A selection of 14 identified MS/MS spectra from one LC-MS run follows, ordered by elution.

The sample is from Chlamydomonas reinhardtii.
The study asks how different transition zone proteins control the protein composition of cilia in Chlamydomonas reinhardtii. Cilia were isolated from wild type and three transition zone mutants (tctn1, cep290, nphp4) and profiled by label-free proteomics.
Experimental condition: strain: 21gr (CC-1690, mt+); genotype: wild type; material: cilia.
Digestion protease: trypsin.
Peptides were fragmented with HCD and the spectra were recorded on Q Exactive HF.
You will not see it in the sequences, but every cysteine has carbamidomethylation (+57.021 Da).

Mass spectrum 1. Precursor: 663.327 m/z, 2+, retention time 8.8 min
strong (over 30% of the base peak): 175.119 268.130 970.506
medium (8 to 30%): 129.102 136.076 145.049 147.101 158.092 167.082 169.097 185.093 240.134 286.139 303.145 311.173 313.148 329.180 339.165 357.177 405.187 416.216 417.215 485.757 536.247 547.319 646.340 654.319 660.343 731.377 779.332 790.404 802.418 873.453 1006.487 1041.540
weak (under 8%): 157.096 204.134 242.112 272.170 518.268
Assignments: y1 175.119, y5 547.319, b6 779.332, b4 536.247, Y immonium 136.076, y7 790.404, b2-NH3 303.145, parent-H2O^2 654.319, y9 1006.487, y1-NH3 158.092
Sequence: YRTDQDVSSVR (0.90)
Calculated monoisotopic mass: 1324.6371 Da
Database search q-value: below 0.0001

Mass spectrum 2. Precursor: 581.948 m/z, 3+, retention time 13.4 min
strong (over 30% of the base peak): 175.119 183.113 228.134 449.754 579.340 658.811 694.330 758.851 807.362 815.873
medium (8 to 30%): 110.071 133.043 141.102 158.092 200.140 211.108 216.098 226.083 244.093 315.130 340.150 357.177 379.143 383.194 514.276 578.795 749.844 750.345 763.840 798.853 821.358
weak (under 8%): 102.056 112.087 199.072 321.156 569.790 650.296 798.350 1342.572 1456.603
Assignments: y13^2 815.873, y1 175.119, y12^2 758.851, y11^2 694.330, y10^2 658.811, b2 228.134, y5 579.340, y7^2 449.754, y13-NH3^2 807.362, y8^2 514.276, b2-NH3 211.108, y9^2 578.795, internal NE 244.093, y12-NH3^2 750.345, y12-H2O^2 749.844, C(cam) immonium 133.043, H immonium 110.071, b3-NH3 340.150, a2 200.140, internal NE-CO 216.098, y1-NH3 158.092, internal NE-H2O 226.083, b3 357.177, internal NEA 315.130, y9-H2O^2 569.790, y10-NH3^2 650.296, E immonium 102.056, R-NH3 immonium 112.087
Sequence: INEACEEYRPVAHR (0.99)
Calculated monoisotopic mass: 1742.8159 Da
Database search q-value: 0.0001

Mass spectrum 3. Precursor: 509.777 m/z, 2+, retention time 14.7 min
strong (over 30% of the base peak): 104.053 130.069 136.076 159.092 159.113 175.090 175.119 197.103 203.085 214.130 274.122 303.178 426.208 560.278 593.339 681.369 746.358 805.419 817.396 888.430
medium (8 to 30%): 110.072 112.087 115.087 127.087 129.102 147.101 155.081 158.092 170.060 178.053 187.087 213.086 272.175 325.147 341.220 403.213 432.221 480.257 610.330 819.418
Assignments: y1 175.119, b2-NH3 197.103, y7 805.419, y5 593.339, Y immonium 136.076, b2 214.130, b7 681.369, b4 426.208, y7^2 403.213, y1-NH3 158.092, y4 480.257, b6 610.330, R-NH3 immonium 112.087
Sequence: GRPDLAAYR (0.99)
Calculated monoisotopic mass: 1017.5356 Da
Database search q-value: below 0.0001
Likely interfering peptide: MAAWQEQR (2+), giving b2 203.085, b3 274.122, y2 303.178, y3 432.221, y4 560.278, y5 746.358, y6 817.396, y7 888.430

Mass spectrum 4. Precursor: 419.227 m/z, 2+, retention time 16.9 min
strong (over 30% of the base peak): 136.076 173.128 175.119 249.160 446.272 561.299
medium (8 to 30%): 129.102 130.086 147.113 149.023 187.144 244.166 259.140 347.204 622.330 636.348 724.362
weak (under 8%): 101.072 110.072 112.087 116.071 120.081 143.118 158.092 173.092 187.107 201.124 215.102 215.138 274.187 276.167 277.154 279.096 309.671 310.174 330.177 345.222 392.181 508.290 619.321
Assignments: Y immonium 136.076, y5 561.299, a2 249.160, y1 175.119, y4 446.272, y6 724.362, y3 347.204, y3-NH3 330.177, internal YD 279.096, y1-NH3 158.092, b2 277.154, b3 392.181, y2 276.167, internal DV-CO 187.107, internal DV 215.102, R-NH3 immonium 112.087, internal AT 173.092
Sequence: LYDVATR (0.99)
Calculated monoisotopic mass: 836.4392 Da
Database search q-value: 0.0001

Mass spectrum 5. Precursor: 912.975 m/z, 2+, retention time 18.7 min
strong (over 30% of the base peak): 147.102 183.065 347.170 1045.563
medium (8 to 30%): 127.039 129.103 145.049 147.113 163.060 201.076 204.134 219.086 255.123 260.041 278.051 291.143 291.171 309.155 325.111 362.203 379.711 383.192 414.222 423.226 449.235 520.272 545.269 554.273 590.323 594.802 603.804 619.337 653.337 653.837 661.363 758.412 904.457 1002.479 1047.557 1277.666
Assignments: y6 520.272, b10-H2O^2 545.269, b10^2 554.273, b11-H2O^2 594.802, y2 204.134, b11^2 603.804, b12^2 M+1 653.837, b12^2 653.337, y7 619.337, y5 449.235, parent-NH3^2 904.457, y4 362.203, y1 147.113, y1-H2O 129.103
Sequence: LAERPHCAATVVASASGK (0.90)
Calculated monoisotopic mass: 1823.9312 Da
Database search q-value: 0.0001

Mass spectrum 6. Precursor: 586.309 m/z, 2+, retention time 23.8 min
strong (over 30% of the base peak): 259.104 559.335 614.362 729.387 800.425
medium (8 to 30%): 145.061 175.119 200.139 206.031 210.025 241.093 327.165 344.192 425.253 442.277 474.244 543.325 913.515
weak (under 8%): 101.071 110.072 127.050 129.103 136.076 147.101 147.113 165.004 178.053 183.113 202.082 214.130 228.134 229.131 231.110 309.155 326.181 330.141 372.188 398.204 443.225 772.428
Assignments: y8 800.425, y7 729.387, y6 614.362, b3 259.104, y4 442.277, internal NI-CO 200.139, a4 344.192, y1 175.119, y5 543.325, b3-H2O 241.093, y4-NH3 425.253, y9 913.515, b2 145.061, b4 372.188, internal SN 202.082, b2-H2O 127.050, a3 231.110, internal NI 228.134, b5 443.225, y2-NH3 229.131
Sequence: GSNIADATPVAR (0.99)
Calculated monoisotopic mass: 1170.5993 Da
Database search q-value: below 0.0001

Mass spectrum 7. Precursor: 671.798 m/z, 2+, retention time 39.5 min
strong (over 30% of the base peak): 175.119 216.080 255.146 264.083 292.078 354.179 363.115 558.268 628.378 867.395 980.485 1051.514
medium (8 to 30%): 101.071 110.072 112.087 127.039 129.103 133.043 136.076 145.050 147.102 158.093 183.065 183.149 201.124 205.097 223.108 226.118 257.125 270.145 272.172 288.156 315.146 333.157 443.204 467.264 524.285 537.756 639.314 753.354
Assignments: b3 363.115, y9 1051.514, y7 867.395, a2 264.083, y1 175.119, b2 292.078, y8 980.485, y4 524.285, a1 133.043, Y immonium 136.076, y6 753.354, y5 639.314, y1-NH3 158.093, R-NH3 immonium 112.087
Sequence: CMAINNDSVYR (0.99)
Calculated monoisotopic mass: 1341.5806 Da
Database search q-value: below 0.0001

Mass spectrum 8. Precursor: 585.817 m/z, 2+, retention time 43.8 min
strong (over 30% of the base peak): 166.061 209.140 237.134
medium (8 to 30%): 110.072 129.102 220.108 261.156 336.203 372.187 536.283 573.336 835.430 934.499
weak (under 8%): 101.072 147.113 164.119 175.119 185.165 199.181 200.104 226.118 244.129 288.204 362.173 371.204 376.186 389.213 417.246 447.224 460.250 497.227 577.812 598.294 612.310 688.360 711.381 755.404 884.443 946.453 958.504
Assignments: b2 237.134, a2 209.140, H immonium 110.072, b3 336.203, y7 835.430, y8 934.499, y1-H2O 129.102, y2 261.156, y9^2 536.283, y5 573.336, y3-NH3 372.187, y4 460.250, y1 147.113, y3-H2O 371.204, internal VFD 362.173, y3 389.213, y2-NH3 244.129, y6 688.360, internal FDL 376.186, Q immonium 101.072, b5 598.294, internal AQ 200.104, b6 711.381, internal FDLA 447.224
Sequence: VHVFDLAQNK (0.99)
Calculated monoisotopic mass: 1169.6193 Da
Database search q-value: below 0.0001

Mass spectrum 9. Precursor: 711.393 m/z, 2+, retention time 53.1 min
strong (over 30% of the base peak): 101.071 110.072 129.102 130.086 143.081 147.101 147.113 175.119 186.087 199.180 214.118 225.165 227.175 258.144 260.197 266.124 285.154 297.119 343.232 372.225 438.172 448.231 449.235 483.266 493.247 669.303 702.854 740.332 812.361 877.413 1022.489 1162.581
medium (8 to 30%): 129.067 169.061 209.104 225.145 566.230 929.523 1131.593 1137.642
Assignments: y1-H2O 129.102, y1-NH3 130.086, y1 147.113, Q immonium 101.071, H immonium 110.072, y2 260.197, b2 143.081, b4 285.154, b3 214.118, b6 493.247, b12 1162.581, y10 1137.642, y8 929.523
Sequence: AAAAAHALLQDEIK (0.90)
Calculated monoisotopic mass: 1420.7674 Da
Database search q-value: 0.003

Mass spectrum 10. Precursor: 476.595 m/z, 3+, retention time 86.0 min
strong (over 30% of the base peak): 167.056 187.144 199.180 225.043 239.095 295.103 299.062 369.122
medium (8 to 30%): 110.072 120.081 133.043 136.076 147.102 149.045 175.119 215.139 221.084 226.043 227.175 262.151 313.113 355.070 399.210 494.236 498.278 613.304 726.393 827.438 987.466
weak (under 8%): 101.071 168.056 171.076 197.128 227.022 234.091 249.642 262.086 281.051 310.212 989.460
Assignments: a2 199.180, y5 613.304, y8 987.466, C(cam) immonium 133.043, y4 498.278, y7 827.438, y6 726.393, b2 227.175, y8^2 494.236, y3 399.210, y2 262.151, y1 175.119, H immonium 110.072, y4^2 249.642, b3-H2O 310.212
Sequence: LITLCTIDVHSR (0.99)
Calculated monoisotopic mass: 1426.7602 Da
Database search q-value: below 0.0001

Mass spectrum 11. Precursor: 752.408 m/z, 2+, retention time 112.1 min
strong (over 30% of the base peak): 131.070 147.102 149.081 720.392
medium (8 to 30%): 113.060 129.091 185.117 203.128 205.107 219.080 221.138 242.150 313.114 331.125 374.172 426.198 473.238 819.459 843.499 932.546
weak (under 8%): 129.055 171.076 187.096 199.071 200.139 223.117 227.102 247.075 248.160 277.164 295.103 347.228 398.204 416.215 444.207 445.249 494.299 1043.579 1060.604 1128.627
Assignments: y6 720.392, b3-H2O 313.114, y7 819.459, b3 331.125, internal PEF 374.172, b4-H2O 426.198, y8 932.546, internal VPEF 473.238, y4 494.299, y2 248.160, y9-NH3 1043.579, b2-H2O 199.071, y9 1060.604, y3 347.228, b4 444.207, a4 416.215
Sequence: ESNLQIVPEFVTK (0.99)
Calculated monoisotopic mass: 1502.7981 Da
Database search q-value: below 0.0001

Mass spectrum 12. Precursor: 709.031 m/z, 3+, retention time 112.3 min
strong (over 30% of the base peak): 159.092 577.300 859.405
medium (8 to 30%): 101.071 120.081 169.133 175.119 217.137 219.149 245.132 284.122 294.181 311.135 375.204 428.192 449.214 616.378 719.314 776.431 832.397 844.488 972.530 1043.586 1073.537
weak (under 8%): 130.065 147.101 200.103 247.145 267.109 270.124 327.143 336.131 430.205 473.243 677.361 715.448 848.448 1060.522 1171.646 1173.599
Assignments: y5 577.300, F immonium 120.081, y2 294.181, b7 776.431, b4-H2O 449.214, internal PAD 284.122, b6 677.361, y8 848.448, b2 267.109, b3-H2O 336.131
Sequence: EHSLPLVINNCSAIPADFK (0.90)
Calculated monoisotopic mass: 2124.0674 Da
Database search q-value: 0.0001

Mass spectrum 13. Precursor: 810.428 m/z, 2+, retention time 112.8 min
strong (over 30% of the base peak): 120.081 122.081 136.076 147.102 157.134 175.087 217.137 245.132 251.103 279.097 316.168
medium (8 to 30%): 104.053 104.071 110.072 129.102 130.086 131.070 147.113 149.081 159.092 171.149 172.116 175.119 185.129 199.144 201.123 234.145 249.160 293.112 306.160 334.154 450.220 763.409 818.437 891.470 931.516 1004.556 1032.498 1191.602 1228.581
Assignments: a2 217.137, b3 316.168, b2 245.132, y2 234.145, y1 147.113, y7 818.437, y10 1191.602, y1-H2O 129.102, M immonium 104.053, y8 931.516, y1-NH3 130.086
Sequence: MIAIMELSQQQLSK (0.99)
Calculated monoisotopic mass: 1618.8422 Da
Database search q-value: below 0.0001

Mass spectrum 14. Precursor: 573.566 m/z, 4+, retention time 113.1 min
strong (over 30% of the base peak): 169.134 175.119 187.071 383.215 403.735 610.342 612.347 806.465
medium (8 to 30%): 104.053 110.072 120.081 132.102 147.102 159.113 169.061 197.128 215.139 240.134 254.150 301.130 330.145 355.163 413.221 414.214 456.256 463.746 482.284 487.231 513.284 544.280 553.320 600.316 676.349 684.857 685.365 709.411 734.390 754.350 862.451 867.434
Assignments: y6 610.342, y8 806.465, internal VP-CO 169.134, y3 383.215, y8^2 403.735, y1 175.119, y4 482.284, F immonium 120.081, b5 544.280, y7 709.411, internal VP 197.128, b3 330.145, b13-H2O^2 M+1 685.365, b13-H2O^2 684.857, b14-H2O^2 734.390, internal PVG 254.150, H immonium 110.072, internal LT 215.139, y5 553.320
Sequence: [-17.0265]-QFALTPSHLHLGTVPVGAVAHR (0.90)
Calculated monoisotopic mass: 2290.2335 Da
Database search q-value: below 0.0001